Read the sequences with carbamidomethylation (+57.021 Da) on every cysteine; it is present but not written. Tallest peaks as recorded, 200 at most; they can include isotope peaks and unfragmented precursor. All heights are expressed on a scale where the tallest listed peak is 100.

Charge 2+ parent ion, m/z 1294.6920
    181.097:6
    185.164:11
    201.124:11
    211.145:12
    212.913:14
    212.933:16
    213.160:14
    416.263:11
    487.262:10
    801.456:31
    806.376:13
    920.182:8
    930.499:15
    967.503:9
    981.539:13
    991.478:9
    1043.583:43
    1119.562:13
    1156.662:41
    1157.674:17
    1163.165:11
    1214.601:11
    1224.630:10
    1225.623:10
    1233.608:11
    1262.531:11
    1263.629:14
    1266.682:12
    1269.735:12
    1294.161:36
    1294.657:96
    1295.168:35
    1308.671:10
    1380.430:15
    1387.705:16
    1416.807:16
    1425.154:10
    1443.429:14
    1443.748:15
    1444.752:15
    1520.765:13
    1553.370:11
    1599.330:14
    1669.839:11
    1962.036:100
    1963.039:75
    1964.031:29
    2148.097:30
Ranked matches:
  IVVQGEPGDEFFIILEGSAAVLQR selected as M+1: 90%
Monoisotopic mass: 2586.3694 Da
Bond coverage: 10 of 23
Labelled peaks: 1962.036 y18, 1963.039 y18 isotope, 1043.583 y10, 1156.662 y11, 801.456 y8, 2148.097 y20, 1964.031 y18 2nd isotope, 1157.674 y11 isotope, 1416.807 y13, 930.499 y9, 213.160 b2, 1269.735 y12, 185.164 a2, 416.263 y3

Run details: Source species: Homo sapiens. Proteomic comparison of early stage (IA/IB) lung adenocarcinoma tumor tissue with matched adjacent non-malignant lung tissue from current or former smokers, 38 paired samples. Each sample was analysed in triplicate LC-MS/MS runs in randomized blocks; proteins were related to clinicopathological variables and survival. Conditions of this sample: material: lung tissue; clinical group: lung adenocarcinoma tumor; method: nanoLC-MS/MS, Q Exactive Plus, data-dependent, label-free. Digestion protease: trypsin. Precursor fragmentation: HCD.